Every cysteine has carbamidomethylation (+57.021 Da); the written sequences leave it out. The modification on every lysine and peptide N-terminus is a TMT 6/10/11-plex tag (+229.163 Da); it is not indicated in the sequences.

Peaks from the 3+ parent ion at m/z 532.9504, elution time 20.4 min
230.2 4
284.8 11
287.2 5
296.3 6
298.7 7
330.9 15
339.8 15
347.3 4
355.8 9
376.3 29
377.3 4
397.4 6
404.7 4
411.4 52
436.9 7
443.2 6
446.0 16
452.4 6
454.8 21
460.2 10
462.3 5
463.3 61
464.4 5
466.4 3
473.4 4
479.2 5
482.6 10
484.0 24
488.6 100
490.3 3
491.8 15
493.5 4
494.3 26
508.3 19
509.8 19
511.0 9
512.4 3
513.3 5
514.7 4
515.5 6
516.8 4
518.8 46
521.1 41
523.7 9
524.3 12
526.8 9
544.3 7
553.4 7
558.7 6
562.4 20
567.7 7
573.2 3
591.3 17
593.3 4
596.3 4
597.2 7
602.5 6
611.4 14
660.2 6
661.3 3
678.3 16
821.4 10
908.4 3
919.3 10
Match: S[Phospho]LSPPQSQSK (65%); else SLS[Phospho]PPQSQSK (35%)
The doubt is over which residue is modified.
Protein match: BAR/IMD domain-containing adapter protein 2 (BAIAP2, Q9UQB8); Precursor neutral mass: 1595.829 Da
Fragment matches for the first candidate: {"376.3": "y(1)", "463.3": "y(2)", "591.3": "y(3)", "678.3": "y(4)", "339.8": "y(4)(2+)", "452.4": "y(6)(2+)", "544.3": "y(8)(2+)", "597.2": "b(3)", "919.3": "b(6)", "460.2": "b(6)(2+)", "611.4": "b(9)(2+)", "491.8": "y(7)-H2O(2+)", "596.3": "b(4)-H3PO4", "347.3": "b(5)-H3PO4(2+)", "821.4": "b(6)-H3PO4", "411.4": "b(6)-H3PO4(2+)", "908.4": "b(7)-H3PO4", "454.8": "b(7)-H3PO4(2+)", "518.8": "b(8)-H3PO4(2+)", "562.4": "b(9)-H3PO4(2+)", "377.3": "y(1) M+1", "464.4": "y(2) M+1"}

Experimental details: Sample source (organism): Homo sapiens. Protease: trypsin. Data were collected with CID fragmentation on Orbitrap Fusion Lumos. Fragment tolerance: 0.5 m/z.